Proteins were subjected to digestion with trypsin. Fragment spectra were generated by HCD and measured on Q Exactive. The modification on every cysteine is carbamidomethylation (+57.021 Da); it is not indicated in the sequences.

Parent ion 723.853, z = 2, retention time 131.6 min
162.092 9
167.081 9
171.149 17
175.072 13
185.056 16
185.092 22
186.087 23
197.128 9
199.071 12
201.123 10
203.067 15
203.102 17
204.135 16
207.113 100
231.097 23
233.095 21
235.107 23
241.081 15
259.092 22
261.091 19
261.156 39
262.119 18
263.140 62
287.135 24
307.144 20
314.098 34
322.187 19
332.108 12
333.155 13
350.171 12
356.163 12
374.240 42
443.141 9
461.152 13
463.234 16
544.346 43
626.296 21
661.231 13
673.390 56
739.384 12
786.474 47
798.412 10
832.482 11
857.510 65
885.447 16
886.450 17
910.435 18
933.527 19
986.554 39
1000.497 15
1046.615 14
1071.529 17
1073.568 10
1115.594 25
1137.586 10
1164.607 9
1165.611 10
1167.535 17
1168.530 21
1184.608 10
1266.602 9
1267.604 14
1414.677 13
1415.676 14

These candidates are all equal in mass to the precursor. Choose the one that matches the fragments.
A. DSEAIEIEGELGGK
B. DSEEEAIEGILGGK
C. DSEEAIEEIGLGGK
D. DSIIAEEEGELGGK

Choice B (DSEEEAIEGILGGK).

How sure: 0.99
Explained peaks:
175.07  a2
185.06  b2-H2O
203.07  b2
204.14  y2
261.16  y3
314.10  b3-H2O
332.11  b3
374.24  y4
443.14  b4-H2O
461.15  b4
544.35  y6
661.23  b6
673.39  y7
786.47  y8
857.51  y9
986.55  y10
1115.59  y11
1168.53  b11-H2O